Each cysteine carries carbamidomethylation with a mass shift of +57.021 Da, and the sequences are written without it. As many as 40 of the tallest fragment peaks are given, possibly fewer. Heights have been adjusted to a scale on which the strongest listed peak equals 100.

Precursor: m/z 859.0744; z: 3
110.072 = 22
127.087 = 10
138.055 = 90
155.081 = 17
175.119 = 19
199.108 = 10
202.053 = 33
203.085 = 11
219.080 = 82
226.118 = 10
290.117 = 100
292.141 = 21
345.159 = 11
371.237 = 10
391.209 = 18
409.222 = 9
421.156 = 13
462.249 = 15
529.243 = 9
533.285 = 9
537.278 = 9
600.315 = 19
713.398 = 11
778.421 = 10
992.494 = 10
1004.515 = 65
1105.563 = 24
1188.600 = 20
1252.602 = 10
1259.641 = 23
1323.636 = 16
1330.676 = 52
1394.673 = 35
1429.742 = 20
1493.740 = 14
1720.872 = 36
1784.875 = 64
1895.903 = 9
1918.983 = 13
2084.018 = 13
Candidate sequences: {"AM(ox)AMATPTPGHVAAM(ox)TPEQLQAYR": "very strong"}
Modifications: oxidation on M2 and oxidation on M15 | Theoretical neutral mass: 2574.2029 Da | Matched intensity: 77% | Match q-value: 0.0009 | Residues the ladder does not order: A1-M2, T6-T8, P9-H11, A13-M15, P17-E18, Q19-L20, A22-Y23
Peaks accounted for:
ion	m/z
immonium H	110.07
b2-CH4SO	155.08
y1	175.12
internal TP	199.11
internal AM	203.09
b2	219.08
b3-CH4SO	226.12
b3	290.12
internal PGH	292.14
y3-H2O	391.21
y3	409.22
b4	421.16
internal PGHVA	462.25
b6-CH4SO	529.24
internal PGHVAA	533.29
y4	537.28
y6	778.42
y8	1004.52
y9	1105.56
y10-CH4SO	1188.60
y11-CH4SO	1259.64
y12-CH4SO	1330.68
y12	1394.67
y13-CH4SO	1429.74
y13	1493.74
y16-CH4SO	1720.87
y16	1784.88
y18-CH4SO	1918.98
y19	2084.02

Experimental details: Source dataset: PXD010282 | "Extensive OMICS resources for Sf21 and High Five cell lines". The study's record names Spodoptera frugiperda and Trichoplusia ni. Experimental condition: strain: Sf21; material: cells; extract: tryptic peptides, high pH reversed-phase prefractionated; method: MaxQuant Andromeda peak list, HCD FTMS. The protease used was trypsin. Peaks come from MaxQuant's processed lists, in which most multiply charged fragments are given as 1+.